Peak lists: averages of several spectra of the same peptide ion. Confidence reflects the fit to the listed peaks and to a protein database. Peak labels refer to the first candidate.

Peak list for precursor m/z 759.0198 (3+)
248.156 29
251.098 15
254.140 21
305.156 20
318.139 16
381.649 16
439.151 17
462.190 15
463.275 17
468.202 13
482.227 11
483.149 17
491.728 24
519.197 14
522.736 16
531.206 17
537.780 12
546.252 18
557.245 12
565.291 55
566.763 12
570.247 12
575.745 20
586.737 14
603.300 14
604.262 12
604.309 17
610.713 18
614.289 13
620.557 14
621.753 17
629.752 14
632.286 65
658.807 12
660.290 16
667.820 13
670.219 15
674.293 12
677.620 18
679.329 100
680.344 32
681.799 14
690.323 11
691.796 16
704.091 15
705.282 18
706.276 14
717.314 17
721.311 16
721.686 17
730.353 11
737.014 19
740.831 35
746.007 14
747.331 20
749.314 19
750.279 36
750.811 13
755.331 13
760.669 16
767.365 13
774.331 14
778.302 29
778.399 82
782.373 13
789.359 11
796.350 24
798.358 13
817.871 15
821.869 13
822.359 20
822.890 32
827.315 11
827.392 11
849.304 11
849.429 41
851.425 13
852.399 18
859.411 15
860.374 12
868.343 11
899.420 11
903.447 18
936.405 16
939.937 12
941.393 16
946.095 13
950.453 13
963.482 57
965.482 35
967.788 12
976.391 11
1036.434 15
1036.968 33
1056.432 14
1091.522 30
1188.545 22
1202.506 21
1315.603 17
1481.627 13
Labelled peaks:
mz,ion
248.156,y2 +TK
565.291,y5 +PGY
679.329,y6 +N
778.399,y7 +V
849.429,y8 +A
963.482,y9 +N
482.227,y9++
1091.522,y11 +GA
546.252,y11++
603.300,y13++ +GG
740.831,y16++ +M[Oxidation]GA
822.359,y17++ +Y
462.190,b4
519.197,b5 +G
632.286,b6 +L
1188.545,y13-NH3
1315.603,y15-H2O
658.807,y15-NH3++
614.289,b6-H2O
305.156,a3
318.139,PGY internal
439.151,YM[Oxidation]GA internal
680.344,y6 iso1
Peptide call: GFQEGLYM[Oxidation]GAGGGANAVNPGYTK
Conf.: almost certain, 99%
Other contenders: n/a
Formula: C99H147N27O33S
Matched intensity: 37%
Source protein: Aquaporin PIP1-5 (PIP1-5, Q9AR14)
Protein positions: 154-176

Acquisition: Sample: Zea mays. Fragmented using CID.